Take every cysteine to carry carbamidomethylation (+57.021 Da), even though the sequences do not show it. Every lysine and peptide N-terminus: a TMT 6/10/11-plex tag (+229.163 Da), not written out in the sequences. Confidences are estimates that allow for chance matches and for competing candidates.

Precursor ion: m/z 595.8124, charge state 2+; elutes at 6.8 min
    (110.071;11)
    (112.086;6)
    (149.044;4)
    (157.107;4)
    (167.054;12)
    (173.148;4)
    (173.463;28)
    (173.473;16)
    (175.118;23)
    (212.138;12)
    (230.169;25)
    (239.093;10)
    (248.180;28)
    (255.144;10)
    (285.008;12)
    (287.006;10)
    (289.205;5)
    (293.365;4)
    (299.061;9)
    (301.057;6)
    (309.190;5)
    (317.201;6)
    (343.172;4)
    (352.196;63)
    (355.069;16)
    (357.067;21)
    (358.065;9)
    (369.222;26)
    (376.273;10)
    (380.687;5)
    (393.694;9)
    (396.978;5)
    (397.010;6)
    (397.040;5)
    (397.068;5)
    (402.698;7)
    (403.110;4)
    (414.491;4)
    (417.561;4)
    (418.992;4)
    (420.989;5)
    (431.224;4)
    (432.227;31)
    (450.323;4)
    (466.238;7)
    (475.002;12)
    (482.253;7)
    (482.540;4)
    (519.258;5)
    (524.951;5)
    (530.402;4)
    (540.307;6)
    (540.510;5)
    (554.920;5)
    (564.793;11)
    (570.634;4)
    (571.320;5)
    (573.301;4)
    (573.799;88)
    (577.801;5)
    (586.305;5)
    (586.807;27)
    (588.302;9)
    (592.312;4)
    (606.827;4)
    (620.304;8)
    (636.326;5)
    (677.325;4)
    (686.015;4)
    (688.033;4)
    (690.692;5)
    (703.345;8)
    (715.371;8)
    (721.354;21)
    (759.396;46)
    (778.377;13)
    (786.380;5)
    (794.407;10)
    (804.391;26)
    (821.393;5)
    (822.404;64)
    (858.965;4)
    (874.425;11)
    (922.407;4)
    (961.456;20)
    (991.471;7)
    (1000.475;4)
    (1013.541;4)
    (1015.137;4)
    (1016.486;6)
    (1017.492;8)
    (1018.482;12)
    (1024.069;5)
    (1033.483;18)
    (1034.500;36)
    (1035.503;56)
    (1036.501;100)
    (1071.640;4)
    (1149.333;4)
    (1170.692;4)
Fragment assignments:
175.118 y_1
369.222 y_3
571.320 y_5
759.396 y_7
874.425 y_8
317.201 b_1
432.227 b_2
519.258 b_3
620.304 b_4
721.354 b_5
822.404 b_6
157.107 y_1-H2O
255.144 y_2-NH3
352.196 y_3-NH3
703.345 b_5-H2O
804.391 b_6-H2O
289.205 a_1
592.312 a_4
794.407 a_6
586.807 precursor-H2O++
112.086 immonium R-NH3
230.169 intact tag
Proposed sequence: SDSTTTPPR (99%)
Mods: only the fixed ones
Elemental formula: C46[13C]4H84N13[15N]O19
Mass error: -3.3 ppm
Protein match: MICOS complex subunit MIC10 (CTHT_0022940, G0S4I4)
Protein positions: 2-10

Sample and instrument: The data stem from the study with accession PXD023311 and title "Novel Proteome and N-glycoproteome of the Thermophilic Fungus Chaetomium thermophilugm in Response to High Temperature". The sample was obtained from Thermochaetoides thermophila. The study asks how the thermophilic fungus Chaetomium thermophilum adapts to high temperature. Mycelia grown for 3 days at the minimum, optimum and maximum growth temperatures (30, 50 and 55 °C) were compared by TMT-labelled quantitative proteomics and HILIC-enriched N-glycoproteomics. Sample conditions: strain: CGMCC 3.17990; material: mycelium; medium: CCM medium; time: 3 days growth; temperature: 30, 50 and 55 °C mixed in one TMT set; fraction: 5. Proteins were proteolysed with trypsin. Fragmentation by HCD; spectra measured on Q Exactive Plus.